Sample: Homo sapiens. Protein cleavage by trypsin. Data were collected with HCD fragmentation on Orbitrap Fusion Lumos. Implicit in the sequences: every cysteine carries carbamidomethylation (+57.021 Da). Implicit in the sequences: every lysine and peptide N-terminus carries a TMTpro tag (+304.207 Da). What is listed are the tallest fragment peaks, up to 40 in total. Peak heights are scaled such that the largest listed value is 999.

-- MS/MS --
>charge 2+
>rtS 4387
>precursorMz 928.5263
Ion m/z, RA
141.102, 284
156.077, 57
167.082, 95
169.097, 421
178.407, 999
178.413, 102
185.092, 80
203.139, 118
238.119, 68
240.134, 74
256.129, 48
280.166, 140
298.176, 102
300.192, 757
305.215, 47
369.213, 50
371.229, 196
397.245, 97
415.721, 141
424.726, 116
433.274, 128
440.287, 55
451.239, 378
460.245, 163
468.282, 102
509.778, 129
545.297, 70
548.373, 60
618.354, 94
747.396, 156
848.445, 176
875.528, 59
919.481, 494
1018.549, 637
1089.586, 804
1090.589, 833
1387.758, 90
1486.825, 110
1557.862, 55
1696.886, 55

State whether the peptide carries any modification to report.
No, there is none to report.

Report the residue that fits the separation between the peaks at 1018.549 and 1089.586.
The gap amounts to 71.037; the matching residue is alanine (A) at residue mass 71.037.

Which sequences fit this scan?
QGQETAVAPSLVAPAL
Confidence in the match: 0.99

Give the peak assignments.
ion	m/z
internal-AP-CO	141.102
internal-PS-H2O	167.082
internal-AP	169.097
internal-PS	185.092
y2	203.139
internal-APS-H2O	238.119
internal-APA	240.134
internal-APS	256.129
internal-PSL-H2O	280.166
internal-PSL	298.176
y3	300.192
tag ion	305.215
internal-APSL	369.213
y4	371.229
internal-PSLV	397.245
b1	433.274
internal-PSLVA	468.282
b3	618.354
b4	747.396
b5	848.445
b6	919.481
b7	1018.549
b8	1089.586
b8+i	1090.589

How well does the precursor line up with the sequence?
m/z (calc) = 928.5261; error = +0.3 ppm.

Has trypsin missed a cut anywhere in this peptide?
The peptide contains none.

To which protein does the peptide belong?
Microtubule-associated protein RP/EB family member 1 (MAPRE1, Q15691), residues 131 to 146.